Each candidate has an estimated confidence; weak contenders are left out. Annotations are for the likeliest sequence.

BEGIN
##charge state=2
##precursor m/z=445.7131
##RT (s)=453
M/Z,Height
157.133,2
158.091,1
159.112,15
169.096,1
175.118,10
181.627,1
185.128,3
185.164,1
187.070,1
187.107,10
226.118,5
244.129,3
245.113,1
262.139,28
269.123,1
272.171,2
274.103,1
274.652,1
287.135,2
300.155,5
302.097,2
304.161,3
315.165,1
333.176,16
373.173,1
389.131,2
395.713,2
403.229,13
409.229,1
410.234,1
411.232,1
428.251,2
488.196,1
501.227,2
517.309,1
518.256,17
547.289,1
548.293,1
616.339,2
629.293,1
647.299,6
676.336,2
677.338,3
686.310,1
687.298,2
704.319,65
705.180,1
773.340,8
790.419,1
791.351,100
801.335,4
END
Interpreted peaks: y1 +R (175.118); y2 +E (304.161); y3 +V (403.229); y4 +D (518.256); y5 +E (647.299); y6 +G (704.319); y7 +S (791.351); b2 +VS (187.107); b3 +G (244.129); b4 +E (373.173); b5 +D (488.196); y1-17 (158.091); y2-17 (287.135); y4-17 (501.227); y5-18 (629.293); y6-18 (686.310); y6-17 (687.298); y7-18 (773.340); b2-18 (169.096); b3-18 (226.118); a2 (159.112); int(GE) (187.070); int(SGE) (274.103); int(GED) (302.097); int(SGED) (389.131)
Sequence: VSGEDVER
Confidence: 0.99
Mods: none
Formula: C35H59N11O16
Calculated mass: 889.4141 Da
Precursor mass error: -2.8 ppm
Explained intensity: 76%
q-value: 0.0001
Protein's organism: Saccharomyces cerevisiae

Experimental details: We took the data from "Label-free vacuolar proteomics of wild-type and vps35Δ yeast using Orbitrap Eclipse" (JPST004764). The sample was sourced from Saccharomyces cerevisiae. Sample details: strain: BY4741; material: isolated vacuoles; genotype: vps35 deletion; time: stationary phase. Peptides were produced with trypsin as the protease. Precursors were fragmented using HCD; instrument: Orbitrap Eclipse.